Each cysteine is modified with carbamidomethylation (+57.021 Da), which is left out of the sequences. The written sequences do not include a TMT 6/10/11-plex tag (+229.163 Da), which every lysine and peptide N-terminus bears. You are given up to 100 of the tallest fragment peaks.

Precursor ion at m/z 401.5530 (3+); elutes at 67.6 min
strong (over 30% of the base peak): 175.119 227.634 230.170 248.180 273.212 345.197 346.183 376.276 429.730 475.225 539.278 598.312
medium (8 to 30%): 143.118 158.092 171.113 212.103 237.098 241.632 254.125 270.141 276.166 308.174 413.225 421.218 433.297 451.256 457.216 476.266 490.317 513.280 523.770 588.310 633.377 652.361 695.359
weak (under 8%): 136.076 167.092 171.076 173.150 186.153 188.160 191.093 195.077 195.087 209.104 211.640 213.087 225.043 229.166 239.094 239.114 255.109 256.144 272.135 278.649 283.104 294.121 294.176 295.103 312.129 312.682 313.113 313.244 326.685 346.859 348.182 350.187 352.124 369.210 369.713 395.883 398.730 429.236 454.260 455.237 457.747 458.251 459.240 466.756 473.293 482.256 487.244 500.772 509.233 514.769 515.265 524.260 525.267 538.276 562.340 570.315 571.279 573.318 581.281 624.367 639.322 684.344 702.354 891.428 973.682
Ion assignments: 175.119 [y1+], 346.183 [y3+], 475.225 [y4+], 588.310 [y5+], 429.730 [y7++], 345.197 [b1+], 459.240 [b2+], 308.174 [b3++], 429.236 [b5++], 457.747 [b6++], 514.769 [b7++], 158.092 [y1-NH3+], 272.135 [y2-NH3+], 457.216 [y4-H2O+], 571.279 [y5-NH3+], 421.218 [y7-NH3++], 598.312 [b3-NH3+], 513.280 [internal NRLE], 230.170 [tag ion]
What it could be:
1. DNRLEGNR (confidence 99%)
Formula: C45[13C]4H84N17[15N]O17
Calculated monoisotopic mass: 1201.6366 Da
Mass error: +0.4 ppm
Matched intensity: 45%
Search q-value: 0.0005
Protein: YLP motif-containing protein 1 (YLPM1, P49750)
Protein positions: 1007-1014
Organism: Homo sapiens
Residues the ladder does not order: none

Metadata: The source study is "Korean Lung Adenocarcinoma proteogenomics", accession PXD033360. Organism: Homo sapiens. Digestion was done with trypsin. Instrument: Q Exactive (fragmentation by HCD).